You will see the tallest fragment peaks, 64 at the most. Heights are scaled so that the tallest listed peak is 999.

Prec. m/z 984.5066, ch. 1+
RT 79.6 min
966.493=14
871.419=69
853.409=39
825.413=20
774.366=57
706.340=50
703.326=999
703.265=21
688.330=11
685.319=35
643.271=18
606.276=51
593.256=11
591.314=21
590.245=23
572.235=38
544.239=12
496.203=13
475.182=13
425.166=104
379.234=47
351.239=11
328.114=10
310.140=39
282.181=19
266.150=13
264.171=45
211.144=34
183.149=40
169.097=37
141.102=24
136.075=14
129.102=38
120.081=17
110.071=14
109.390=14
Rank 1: LPAPPDDFL (very high, 99%)
Modified residues: none
Calculated monoisotopic mass: 983.4964 Da
Mass error: +3.0 ppm
Bond coverage: 7 of 8
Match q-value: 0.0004
Protein match: Amyloid beta A4 precursor protein-binding family B member 1-interacting protein (APBB1IP, Q7Z5R6)
Protein positions: 546-554
Species: Homo sapiens
Neutral mass: 983.499 Da
Order taken from the database: P5-D6
Peak annotations: {"imm F": 120.081, "internal PA-CO": 141.102, "internal PA": 169.097, "a2": 183.149, "b2": 211.144, "internal PAP": 266.150, "b3": 282.181, "internal PPD": 310.140, "internal PDD": 328.114, "a4": 351.239, "b4": 379.234, "internal PPDD": 425.166, "internal PDDF": 475.182, "internal PPDDF": 572.235, "b6": 591.314, "internal PAPPDD": 593.256, "y5": 606.276, "y6-H2O": 685.319, "b7-H2O": 688.330, "y6": 703.326, "b7": 706.340, "y7": 774.366, "a8": 825.413, "b8": 853.409, "y8": 871.419, "precursor-H2O": 966.493}

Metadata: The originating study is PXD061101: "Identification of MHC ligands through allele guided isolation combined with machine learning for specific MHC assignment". The sample is from Homo sapiens. The sample: strain: LP-1; material: cell line MHC class I immunopeptides; extract: sequential acetonitrile elution (mix). Prep note: protease digestion skipped. Acquisition details: instrument Q Exactive, fragmentation HCD.